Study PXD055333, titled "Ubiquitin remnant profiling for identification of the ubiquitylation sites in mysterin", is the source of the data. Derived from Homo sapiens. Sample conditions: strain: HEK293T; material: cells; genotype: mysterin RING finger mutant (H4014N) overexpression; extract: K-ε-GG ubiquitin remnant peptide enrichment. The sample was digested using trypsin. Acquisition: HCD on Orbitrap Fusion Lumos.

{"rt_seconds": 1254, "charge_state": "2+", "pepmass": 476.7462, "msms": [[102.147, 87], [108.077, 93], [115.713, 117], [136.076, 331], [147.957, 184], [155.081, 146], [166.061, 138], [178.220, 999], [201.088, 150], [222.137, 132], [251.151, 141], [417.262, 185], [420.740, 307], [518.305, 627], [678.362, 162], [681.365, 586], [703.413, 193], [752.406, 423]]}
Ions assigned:
y2 +K(+114.04)R	417.26
y3 +T	518.31
y4 +Y	681.37
y5 +A	752.41
b2 +EA	201.09
immonium Y	136.08
Assignment: EAAYTK(+114.04)R
Certainty: 0.99
PTMs: a diglycine remnant of ubiquitin on K6
Theoretical neutral mass: 951.4774 Da
Explained intensity: 46%
Bond coverage: 4 of 6
Protein match: Thymidine kinase, cytosolic (TK1, P04183)
Residues: 159-165